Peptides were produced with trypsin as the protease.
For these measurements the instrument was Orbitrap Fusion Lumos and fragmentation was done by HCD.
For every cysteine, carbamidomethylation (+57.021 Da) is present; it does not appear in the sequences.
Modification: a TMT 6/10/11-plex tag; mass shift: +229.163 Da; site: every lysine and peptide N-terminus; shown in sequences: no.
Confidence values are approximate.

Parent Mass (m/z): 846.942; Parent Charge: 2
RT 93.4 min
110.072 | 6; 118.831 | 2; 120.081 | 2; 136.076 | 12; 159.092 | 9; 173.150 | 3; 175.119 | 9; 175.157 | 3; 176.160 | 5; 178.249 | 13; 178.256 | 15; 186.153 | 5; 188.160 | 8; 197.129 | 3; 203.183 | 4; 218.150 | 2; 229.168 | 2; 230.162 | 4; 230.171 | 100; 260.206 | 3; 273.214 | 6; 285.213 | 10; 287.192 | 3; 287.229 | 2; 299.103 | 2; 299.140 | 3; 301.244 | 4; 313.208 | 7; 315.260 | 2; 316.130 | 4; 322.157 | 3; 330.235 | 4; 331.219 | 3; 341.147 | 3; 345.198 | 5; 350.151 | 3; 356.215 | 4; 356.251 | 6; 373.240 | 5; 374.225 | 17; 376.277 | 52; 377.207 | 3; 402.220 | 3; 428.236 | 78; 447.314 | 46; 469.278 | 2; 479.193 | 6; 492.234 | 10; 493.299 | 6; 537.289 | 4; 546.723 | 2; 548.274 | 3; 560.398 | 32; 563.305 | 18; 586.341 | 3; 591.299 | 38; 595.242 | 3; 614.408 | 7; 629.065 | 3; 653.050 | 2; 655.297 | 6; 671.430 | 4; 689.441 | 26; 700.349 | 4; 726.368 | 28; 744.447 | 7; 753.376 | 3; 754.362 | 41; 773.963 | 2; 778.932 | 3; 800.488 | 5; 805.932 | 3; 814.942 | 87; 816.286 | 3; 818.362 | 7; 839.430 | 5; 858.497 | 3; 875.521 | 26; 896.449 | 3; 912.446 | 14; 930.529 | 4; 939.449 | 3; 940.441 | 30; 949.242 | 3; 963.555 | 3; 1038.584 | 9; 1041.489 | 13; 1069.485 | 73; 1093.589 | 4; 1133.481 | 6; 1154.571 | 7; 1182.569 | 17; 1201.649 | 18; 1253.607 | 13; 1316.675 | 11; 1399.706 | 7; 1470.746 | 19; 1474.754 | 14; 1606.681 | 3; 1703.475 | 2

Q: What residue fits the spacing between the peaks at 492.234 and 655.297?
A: The step is 163.063; tyrosine (Y) has residue mass 163.063 and matches it.

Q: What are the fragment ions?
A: y1 +K = 376.277 | y2 +A = 447.314 | y3 +I = 560.398 | y4 +E = 689.441 | y5 +W = 875.521 | y6 +Y = 1038.584 | y7 +Y = 1201.649 | y8 +D = 1316.675 | b1 +M[Oxidation] = 377.207 | b2 +D = 492.234 | b3 +Y = 655.297 | b4 +Y = 818.362 | b6 +WE = 1133.481 | y4-H2O = 671.430 | y5-NH3 = 858.497 | b2-CH4SO = 428.236 | b3-CH4SO = 591.299 | b4-CH4SO = 754.362 | b5-CH4SO = 940.441 | b6-CH4SO = 1069.485 | b7-CH4SO = 1182.569 | b8-CH4SO = 1253.607 | precursor-CH4SO++ = 814.942 | int(YWE) = 479.193 | imm Y = 136.076 | imm W = 159.092 | tag ion = 230.171

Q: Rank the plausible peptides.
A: {"M[Oxidation]DYYWEIAK": 0.99}

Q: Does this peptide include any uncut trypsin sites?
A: Missed cleavages: none.

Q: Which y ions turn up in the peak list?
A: y1, y2, y3, y4, y5, y6, y7 and y8.